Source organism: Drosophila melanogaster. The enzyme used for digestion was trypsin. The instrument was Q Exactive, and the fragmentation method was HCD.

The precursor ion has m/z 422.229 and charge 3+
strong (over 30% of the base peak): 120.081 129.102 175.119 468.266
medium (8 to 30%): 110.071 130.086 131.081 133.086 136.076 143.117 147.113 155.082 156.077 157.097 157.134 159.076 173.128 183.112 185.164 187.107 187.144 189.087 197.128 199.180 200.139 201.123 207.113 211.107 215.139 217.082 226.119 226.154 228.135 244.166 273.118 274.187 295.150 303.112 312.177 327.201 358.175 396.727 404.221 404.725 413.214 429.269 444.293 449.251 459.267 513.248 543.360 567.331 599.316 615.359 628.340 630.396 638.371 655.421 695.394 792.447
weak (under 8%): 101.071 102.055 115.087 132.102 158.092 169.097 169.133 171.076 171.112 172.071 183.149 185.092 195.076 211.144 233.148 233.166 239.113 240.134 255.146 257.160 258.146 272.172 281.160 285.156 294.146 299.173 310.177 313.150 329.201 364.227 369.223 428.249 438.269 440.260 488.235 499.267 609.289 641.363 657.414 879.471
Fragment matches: 175.119 -> y1 +R, 312.177 -> y2 +H, 468.266 -> y4 +GV, 567.331 -> y5 +V, 638.371 -> y6 +A, 695.394 -> y7 +G, 792.447 -> y8 +P, 396.727 -> y8++, 879.471 -> y9 +S, 159.076 -> b2 +TG, 273.118 -> b3 +N, 158.092 -> y1-NH3, 295.150 -> y2-NH3, 131.081 -> a2, 226.119 -> PGA internal, 228.135 -> GAV internal, 285.156 -> GNL internal, 313.150 -> SPGA internal, 327.201 -> AVGV internal, 110.071 -> immonium H
Rank 1: TGNLSPGAVGVHR
Probability correct: 99%
Could also be: none found
Formula: C53H89N19O17; Monoisotopic mass: 1263.6684 Da; Share of listed intensity explained: 28%; Bonds covered: 10 of 12; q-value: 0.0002; Protein's organism: Drosophila melanogaster; Neutral mass: 1263.665 Da; Specificity: one end was not made by the enzyme